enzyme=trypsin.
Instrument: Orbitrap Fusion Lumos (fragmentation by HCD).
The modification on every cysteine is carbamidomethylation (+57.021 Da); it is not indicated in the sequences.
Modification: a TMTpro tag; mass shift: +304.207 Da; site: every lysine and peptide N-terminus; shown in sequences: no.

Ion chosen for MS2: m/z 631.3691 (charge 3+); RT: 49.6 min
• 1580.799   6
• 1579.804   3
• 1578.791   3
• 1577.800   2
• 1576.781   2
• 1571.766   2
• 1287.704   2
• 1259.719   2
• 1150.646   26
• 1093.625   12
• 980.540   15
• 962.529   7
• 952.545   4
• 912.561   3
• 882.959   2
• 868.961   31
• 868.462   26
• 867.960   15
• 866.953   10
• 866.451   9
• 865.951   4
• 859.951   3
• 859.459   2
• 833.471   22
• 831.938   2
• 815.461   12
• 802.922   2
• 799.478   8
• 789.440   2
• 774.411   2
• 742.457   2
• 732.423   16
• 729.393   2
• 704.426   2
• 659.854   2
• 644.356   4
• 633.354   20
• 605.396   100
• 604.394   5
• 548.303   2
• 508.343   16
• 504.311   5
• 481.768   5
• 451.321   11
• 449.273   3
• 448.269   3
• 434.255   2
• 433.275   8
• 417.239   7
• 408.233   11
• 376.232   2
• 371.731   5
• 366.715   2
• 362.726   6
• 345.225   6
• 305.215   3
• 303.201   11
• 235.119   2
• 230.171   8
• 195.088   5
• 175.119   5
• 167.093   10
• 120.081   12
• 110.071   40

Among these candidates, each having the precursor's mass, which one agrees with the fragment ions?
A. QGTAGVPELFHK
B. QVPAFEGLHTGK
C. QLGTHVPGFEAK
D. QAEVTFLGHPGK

Answer: D

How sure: near certain, 99%
Fragment annotation:
* 451.321 = y(1)
* 508.343 = y(2)
* 605.396 = y(3)
* 303.201 = y(3)(2+)
* 742.457 = y(4)
* 371.731 = y(4)(2+)
* 799.478 = y(5)
* 912.561 = y(6)
* 433.275 = b(1)
* 504.311 = b(2)
* 633.354 = b(3)
* 732.423 = b(4)
* 833.471 = b(5)
* 980.540 = b(6)
* 1093.625 = b(7)
* 1150.646 = b(8)
* 1287.704 = b(9)
* 644.356 = b(9)(2+)
* 448.269 = y(6)-NH3(2+)
* 815.461 = b(5)-H2O
* 962.529 = b(6)-H2O
* 704.426 = a(4)
* 952.545 = a(6)
* 167.093 = int. GH-CO
* 195.088 = int. GH
* 235.119 = int. HP
* 110.071 = imm H
* 120.081 = imm F
* 305.215 = whole tag